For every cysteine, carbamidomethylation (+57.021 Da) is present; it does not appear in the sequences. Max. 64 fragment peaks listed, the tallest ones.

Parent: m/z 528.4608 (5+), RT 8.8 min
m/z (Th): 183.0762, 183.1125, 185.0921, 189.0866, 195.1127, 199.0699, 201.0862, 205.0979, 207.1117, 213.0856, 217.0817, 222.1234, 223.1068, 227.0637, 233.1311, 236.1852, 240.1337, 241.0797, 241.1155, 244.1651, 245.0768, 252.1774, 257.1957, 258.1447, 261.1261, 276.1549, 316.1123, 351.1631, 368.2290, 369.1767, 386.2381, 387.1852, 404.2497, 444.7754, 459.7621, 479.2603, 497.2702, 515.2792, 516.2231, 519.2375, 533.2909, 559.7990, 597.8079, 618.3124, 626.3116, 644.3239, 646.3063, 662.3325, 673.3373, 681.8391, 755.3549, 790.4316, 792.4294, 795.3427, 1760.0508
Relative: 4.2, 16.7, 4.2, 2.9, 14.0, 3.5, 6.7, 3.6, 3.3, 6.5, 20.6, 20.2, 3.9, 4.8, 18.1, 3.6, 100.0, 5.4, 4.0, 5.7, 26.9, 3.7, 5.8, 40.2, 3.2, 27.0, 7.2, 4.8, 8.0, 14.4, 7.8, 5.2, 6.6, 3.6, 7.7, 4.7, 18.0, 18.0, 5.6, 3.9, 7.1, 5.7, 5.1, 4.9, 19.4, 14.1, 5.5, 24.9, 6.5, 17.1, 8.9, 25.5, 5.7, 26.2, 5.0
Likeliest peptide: EKKEEEKM[Oxidation]EVDEAEKKEEKEK
Assignment confidence: very strong
Other possibilities: none close
PTMs: oxidation on M8
Formula: C109H184N28O45S
Calculated mass: 2637.2691 Da
Error: -0.6 ppm
Matched intensity: 67%
Backbone bonds with an ion: 13 of 20
Protein match: 26S proteasome non-ATPase regulatory subunit 1 (PSMD1, Q99460)
Neutral mass: 2637.268 Da
Stretches of unproven order: E1-K2, K7-V10, D11-E12, A13-E14, E20-K21
Fragment matches: 183.08 internal EA-18 | 201.09 internal EA | 217.08 internal DE-28 | 227.06 internal DE-18 | 240.13 b_2-18 | 241.12 b_2-17 | 245.08 internal DE | 257.20 internal KK | 258.14 b_2 | 276.15 y_2 | 316.11 internal DEA | 368.23 b_3-18 | 386.24 b_3 | 387.19 b_6^2+ | 404.25 y_3 | 459.76 y_7^2+ | 497.27 b_4-18 | 515.28 b_4 | 533.29 y_4 | 559.80 y_9^2+ | 626.31 b_5-18 | 644.32 b_5 | 662.33 y_5 | 681.84 y_11^2+ | 755.35 b_6-18 | 790.43 y_6

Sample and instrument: This sample is of Homo sapiens origin. Recorded for this sample: method: SILAC-SPROX, Q Exactive; silac mixed cell lines: MCF-7 and MDA-MB-231. Cleaved with trypsin. Tandem mass spectra were obtained by HCD.